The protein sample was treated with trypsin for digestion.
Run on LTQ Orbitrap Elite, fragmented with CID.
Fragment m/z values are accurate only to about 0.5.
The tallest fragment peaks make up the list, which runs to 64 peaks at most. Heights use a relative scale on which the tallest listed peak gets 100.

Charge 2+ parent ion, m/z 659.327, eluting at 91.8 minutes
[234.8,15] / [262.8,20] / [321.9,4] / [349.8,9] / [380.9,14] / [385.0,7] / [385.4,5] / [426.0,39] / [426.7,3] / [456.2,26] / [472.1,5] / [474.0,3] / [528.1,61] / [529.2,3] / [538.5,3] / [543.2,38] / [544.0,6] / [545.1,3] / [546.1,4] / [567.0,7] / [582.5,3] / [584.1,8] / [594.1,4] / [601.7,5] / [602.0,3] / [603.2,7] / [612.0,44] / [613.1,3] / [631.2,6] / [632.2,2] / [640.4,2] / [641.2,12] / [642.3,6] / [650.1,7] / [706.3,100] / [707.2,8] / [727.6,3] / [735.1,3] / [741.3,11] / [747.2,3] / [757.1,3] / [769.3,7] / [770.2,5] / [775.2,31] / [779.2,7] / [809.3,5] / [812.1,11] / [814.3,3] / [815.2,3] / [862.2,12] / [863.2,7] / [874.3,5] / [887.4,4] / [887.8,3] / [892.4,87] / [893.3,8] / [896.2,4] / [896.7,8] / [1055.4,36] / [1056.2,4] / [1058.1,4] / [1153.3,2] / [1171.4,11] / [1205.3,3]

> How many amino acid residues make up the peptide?
It contains 10 residues.

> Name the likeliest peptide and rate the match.
DFYWYSPVLK
Match confidence: 0.99

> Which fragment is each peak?
234.8 = a(2); 262.8 = b(2); 426.0 = b(3); 456.2 = y(4); 528.1 = y(8)^2; 543.2 = y(5); 544.0 = y(5) 13C; 584.1 = a(4); 594.1 = b(4)-18; 601.7 = y(9)^2; 612.0 = b(4); 613.1 = b(4) 13C; 706.3 = y(6); 707.2 = y(6) 13C; 747.2 = a(5); 757.1 = b(5)-18; 775.2 = b(5); 862.2 = b(6); 863.2 = b(6) 13C; 874.3 = y(7)-18; 892.4 = y(7); 893.3 = y(7) 13C; 1055.4 = y(8); 1056.2 = y(8) 13C; 1153.3 = b(9)-18; 1171.4 = b(9)